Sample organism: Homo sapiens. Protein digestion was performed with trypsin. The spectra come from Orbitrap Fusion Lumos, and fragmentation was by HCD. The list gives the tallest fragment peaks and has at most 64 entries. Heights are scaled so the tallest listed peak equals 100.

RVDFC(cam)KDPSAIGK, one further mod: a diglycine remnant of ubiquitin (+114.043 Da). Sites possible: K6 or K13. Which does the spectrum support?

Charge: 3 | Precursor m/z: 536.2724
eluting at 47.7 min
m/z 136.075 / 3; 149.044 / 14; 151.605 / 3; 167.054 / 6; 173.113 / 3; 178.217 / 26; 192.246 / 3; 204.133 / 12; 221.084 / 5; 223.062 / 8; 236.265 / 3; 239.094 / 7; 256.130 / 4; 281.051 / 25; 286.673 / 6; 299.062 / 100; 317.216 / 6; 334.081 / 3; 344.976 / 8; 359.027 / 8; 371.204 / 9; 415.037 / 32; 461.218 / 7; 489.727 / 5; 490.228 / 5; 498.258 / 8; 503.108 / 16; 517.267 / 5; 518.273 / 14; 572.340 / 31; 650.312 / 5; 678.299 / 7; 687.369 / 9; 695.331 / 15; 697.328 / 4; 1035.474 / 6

K6, not K13, is consistent with y2 at 204.133, y6 at 572.340 and y7 at 687.369. The modified site is K6, giving RVDFC(cam)K(gg)DPSAIGK.

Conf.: 0.99
Explained peaks: y2 (204.13) | internal PSA (256.13) | y6^2+ (286.67) | y3 (317.22) | b3 (371.20) | b4 (518.27) | y6 (572.34) | a5 (650.31) | b5 (678.30) | y7 (687.37) | b7 (1035.47)